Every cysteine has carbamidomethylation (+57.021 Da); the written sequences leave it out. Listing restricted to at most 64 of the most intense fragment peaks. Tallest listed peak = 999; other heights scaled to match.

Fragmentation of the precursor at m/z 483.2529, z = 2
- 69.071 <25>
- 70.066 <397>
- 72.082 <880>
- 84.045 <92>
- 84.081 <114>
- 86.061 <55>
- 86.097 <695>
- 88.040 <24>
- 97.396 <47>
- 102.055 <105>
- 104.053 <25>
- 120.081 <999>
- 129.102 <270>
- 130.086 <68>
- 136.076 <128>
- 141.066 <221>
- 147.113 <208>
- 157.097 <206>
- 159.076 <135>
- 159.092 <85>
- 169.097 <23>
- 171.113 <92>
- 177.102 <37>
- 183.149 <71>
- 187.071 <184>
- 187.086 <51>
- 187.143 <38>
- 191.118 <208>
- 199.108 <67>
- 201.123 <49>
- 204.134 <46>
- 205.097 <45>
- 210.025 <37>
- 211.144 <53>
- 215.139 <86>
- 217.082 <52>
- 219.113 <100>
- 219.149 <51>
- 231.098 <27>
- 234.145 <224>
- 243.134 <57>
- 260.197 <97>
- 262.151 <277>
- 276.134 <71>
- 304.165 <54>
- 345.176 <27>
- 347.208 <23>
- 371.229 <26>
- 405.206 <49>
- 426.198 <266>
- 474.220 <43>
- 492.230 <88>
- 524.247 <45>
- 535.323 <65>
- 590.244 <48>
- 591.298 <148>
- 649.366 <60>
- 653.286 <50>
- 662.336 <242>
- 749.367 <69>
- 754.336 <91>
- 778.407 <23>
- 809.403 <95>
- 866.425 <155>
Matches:
- VGFAVEESK (confident)
PTMs: none
Chemical formula: C43H68N10O15
Calculated monoisotopic mass: 964.4866 Da
Cleavages seen: 7 of 8
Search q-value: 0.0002
Precursor neutral mass: 964.491 Da
Marked peaks:
- 69.071 <25> ?
- 70.066 <397> ?
- 72.082 <880> imm V
- 84.045 <92> imm E-H2O
- 84.081 <114> imm K-NH3
- 86.061 <55> ?
- 86.097 <695> ?
- 88.040 <24> ?
- 97.396 <47> ?
- 102.055 <105> imm E
- 104.053 <25> ?
- 120.081 <999> imm F
- 129.102 <270> a2
- 130.086 <68> y1-NH3
- 136.076 <128> ?
- 141.066 <221> ?
- 147.113 <208> y1
- 157.097 <206> b2
- 159.076 <135> ?
- 159.092 <85> ?
- 169.097 <23> ?
- 171.113 <92> AV internal
- 177.102 <37> GF-CO internal
- 183.149 <71> ?
- 187.071 <184> ?
- 187.086 <51> ?
- 187.143 <38> ?
- 191.118 <208> FA-CO internal
- 199.108 <67> ?
- 201.123 <49> ?
- 204.134 <46> ?
- 205.097 <45> GF internal
- 210.025 <37> ?
- 211.144 <53> ?
- 215.139 <86> ?
- 217.082 <52> ES internal
- 219.113 <100> FA internal
- 219.149 <51> ?
- 231.098 <27> ?
- 234.145 <224> y2
- 243.134 <57> ?
- 260.197 <97> ?
- 262.151 <277> ?
- 276.134 <71> GFA internal
- 304.165 <54> b3
- 345.176 <27> y3-H2O
- 347.208 <23> ?
- 371.229 <26> ?
- 405.206 <49> y7++
- 426.198 <266> ?
- 474.220 <43> y4-H2O
- 492.230 <88> y4
- 524.247 <45> ?
- 535.323 <65> ?
- 590.244 <48> ?
- 591.298 <148> y5
- 649.366 <60> ?
- 653.286 <50> ?
- 662.336 <242> y6
- 749.367 <69> ?
- 754.336 <91> ?
- 778.407 <23> ?
- 809.403 <95> y7
- 866.425 <155> y8

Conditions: The sample material stems from Porites lobata. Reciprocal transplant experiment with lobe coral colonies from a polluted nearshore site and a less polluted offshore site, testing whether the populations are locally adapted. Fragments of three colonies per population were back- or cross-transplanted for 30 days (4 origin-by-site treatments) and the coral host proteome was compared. The sample: material: coral fragment; extract: host S9 post-mitochondrial protein fraction, tryptic digest. Digested with trypsin. Fragment spectra were generated by HCD and measured on Q Exactive.